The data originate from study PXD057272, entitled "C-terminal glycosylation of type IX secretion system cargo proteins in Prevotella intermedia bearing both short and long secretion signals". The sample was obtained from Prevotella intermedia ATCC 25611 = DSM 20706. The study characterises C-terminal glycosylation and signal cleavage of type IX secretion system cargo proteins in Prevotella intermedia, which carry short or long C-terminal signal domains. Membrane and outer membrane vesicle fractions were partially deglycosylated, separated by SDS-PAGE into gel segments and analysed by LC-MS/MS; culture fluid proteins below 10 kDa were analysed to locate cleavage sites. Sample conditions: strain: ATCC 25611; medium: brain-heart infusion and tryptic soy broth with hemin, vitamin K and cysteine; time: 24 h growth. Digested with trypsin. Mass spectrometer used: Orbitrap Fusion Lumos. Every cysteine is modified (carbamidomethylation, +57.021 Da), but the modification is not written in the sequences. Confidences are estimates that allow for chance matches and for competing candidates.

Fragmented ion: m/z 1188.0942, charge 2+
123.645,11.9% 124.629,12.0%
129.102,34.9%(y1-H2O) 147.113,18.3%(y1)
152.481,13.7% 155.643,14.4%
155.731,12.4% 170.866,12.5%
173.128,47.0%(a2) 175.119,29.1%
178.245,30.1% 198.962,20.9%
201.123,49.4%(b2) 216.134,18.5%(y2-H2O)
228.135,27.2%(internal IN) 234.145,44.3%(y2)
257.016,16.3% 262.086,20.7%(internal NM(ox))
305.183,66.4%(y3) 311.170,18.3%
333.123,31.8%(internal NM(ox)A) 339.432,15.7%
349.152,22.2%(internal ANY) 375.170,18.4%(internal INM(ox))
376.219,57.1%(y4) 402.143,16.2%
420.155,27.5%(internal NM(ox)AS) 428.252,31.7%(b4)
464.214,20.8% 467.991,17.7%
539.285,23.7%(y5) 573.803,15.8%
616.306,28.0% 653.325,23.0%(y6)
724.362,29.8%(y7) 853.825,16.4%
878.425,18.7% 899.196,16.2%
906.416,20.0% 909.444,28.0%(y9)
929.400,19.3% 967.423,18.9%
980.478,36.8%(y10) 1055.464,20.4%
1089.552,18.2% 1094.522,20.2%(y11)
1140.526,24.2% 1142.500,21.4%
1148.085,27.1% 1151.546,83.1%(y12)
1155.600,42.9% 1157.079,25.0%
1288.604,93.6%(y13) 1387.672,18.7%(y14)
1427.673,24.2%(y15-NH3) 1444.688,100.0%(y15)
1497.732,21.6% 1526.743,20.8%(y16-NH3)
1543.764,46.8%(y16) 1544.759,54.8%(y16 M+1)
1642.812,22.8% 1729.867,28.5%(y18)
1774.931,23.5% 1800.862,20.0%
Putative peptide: SIINM(ox)ASVVGVHGNAGQANYAASK
Estimated probability: 99%
Formula: C100H163N31O34S
Cleavages seen: 18 of 23
From protein: 3-oxoacyl-[acyl-carrier-protein] reductase (fabG, A0A2M8M3H7)
Location: 137-160
Protein's organism: Prevotella intermedia
Measured neutral mass: 2374.174 Da
Cleavage: one end was not made by the enzyme
Order not shown by the fragments: S1-I2, I3-N4, M5-A6, S7-V8, G16-Q17